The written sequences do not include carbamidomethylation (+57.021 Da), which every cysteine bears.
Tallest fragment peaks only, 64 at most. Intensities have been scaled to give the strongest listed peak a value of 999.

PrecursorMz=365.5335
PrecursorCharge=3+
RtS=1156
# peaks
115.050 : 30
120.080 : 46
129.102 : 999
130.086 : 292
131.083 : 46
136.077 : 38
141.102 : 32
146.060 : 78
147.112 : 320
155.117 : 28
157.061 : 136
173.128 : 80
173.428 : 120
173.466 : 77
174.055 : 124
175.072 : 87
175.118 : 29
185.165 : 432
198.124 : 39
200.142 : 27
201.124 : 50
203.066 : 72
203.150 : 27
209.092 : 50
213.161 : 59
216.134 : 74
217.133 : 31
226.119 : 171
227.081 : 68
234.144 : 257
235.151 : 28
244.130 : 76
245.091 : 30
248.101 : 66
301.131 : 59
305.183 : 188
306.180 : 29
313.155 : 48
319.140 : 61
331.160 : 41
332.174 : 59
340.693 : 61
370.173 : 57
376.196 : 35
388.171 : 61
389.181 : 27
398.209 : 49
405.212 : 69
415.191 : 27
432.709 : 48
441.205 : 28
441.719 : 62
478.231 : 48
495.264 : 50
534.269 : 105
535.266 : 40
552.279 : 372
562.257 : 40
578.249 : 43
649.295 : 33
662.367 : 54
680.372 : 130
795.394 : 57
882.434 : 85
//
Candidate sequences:
1. VLSDKGW(kyn)ASK	highly likely, 90%
Modifications: oxidation to kynurenine on W7
Calculated monoisotopic mass: 1093.5768 Da
Precursor error: +1.7 ppm
Intensity explained: 69%
Cleavages seen: 8 of 9
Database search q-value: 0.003
Protein: Elongation factor Tu (tuf, Q8R603)
Position in protein: 35-44
Taxon: Fusobacterium nucleatum
Stretches of unproven order: V1-L2
Fragment assignments: y1-H2O = 129.102, y1-NH3 = 130.086, y1 = 147.112, LS-CO internal = 173.128, SD-CO internal = 175.072, a2 = 185.165, LS internal = 201.124, SD internal = 203.066, b2 = 213.161, y2-H2O = 216.134, y2 = 234.144, DK internal = 244.130, y3 = 305.183, GW(kyn)A internal = 319.140, SDK internal = 331.160, y6-NH3²⁺ = 332.174, y6²⁺ = 340.693, y7²⁺ = 398.209, y8-H2O²⁺ = 432.709, y8²⁺ = 441.719, y4-NH3 = 478.231, y4 = 495.264, y5-H2O = 534.269, y5 = 552.279, y6-H2O = 662.367, y6 = 680.372, y7 = 795.394, y8 = 882.434

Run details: This one is from Fusobacterium nucleatum subsp. nucleatum ATCC 23726. Sample conditions: strain: ATCC 23726. The protease used was trypsin. Instrument: Orbitrap Fusion, HCD.